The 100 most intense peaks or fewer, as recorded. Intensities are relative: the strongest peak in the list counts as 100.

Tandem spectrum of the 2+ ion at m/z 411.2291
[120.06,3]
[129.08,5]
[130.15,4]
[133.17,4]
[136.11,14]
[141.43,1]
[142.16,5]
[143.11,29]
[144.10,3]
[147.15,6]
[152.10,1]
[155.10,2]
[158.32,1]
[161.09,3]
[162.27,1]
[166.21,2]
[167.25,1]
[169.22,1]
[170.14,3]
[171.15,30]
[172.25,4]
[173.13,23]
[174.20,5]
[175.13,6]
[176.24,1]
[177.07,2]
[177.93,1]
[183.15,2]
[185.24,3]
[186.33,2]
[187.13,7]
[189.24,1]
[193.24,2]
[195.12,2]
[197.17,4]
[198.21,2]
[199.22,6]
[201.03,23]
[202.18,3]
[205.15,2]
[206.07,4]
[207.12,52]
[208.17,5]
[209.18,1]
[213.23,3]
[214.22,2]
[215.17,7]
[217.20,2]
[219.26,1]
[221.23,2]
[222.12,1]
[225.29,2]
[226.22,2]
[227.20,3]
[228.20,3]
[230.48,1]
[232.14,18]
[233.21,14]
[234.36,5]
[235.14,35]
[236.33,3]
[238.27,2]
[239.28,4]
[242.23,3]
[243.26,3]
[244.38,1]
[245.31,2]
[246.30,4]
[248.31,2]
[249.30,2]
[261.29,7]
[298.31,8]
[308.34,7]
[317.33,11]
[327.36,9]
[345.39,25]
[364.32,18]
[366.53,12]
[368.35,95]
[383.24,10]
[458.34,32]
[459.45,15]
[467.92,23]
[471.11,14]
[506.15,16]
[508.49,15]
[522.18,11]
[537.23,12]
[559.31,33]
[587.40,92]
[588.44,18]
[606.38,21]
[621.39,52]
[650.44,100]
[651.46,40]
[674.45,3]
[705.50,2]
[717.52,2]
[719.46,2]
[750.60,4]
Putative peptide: AYELLGR
Confidence: 99%
Modifications: none; Monoisotopic mass: 820.4443 Da; Matched intensity: 29%; Source protein: Cation channel sperm-associated protein 4 (Catsper4, Q8BVN3); Species: Mus musculus; Neutral mass: 820.444 Da
Fragment assignments: 175.13 [y1], 232.14 [y2], 345.39 [y3], 458.34 [y4], 587.40 [y5], 235.14 [b2], 364.32 [b3], 215.17 [y2-NH3], 217.20 [b2-H2O], 207.12 [a2], 136.11 [Y immonium], 588.44 [y5 isotope]

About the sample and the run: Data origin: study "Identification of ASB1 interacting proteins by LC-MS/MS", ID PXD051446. In terms of species, the sample is from Mus musculus. Anti-ASB1 immunoprecipitation from testis lysate with protein A/G beads, SDS-PAGE, in-gel reduction, alkylation and tryptic digestion, StageTip desalting; LTQ Orbitrap Velos, CID with ion trap MS/MS, label-free quantification. Sample details: material: testis; treatment: anti-ASB1 immunoprecipitation; extract: immunoprecipitate, in-gel tryptic digest. Proteolytic enzyme: trypsin. Acquired on LTQ Orbitrap Velos. Low-resolution MS/MS; allow 0.5 m/z on fragment masses.